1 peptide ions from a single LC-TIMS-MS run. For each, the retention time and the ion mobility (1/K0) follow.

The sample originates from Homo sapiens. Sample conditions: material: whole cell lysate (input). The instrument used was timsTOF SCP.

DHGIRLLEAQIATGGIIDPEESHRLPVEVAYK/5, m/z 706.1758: 47.0 min, 1/K0 0.950